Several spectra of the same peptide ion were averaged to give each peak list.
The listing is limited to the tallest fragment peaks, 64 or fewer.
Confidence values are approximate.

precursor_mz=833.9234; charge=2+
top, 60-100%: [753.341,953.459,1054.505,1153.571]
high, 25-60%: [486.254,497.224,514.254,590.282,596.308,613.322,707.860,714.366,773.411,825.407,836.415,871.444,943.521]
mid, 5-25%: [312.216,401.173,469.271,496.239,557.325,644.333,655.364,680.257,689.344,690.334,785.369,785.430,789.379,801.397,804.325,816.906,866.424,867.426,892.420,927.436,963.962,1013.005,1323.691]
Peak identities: 590.282 y5+, 753.341 y6+, 866.424 y7+, 953.459 y8+, 1054.505 y9+, 1153.571 y10+, 1323.691 y12+, 401.173 b5+, 514.254 b6+, 613.322 b7+, 714.366 b8+, 801.397 b9+, 789.379 y15-H2O++, 496.239 b6-H2O+, 497.224 b6-NH3+, 486.254 a6+, 773.411 a9+, 825.407 parent-NH3++
ID: AGQSGIVTSLYTEANR
How sure: secure
Elemental formula: C70H115N21O26
Monoisotopic mass: 1665.8322 Da
Explained intensity: 64%
Cleavages seen: 8 of 15

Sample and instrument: The biological source of the sample is Zea mays. Which fragmentation method? CID.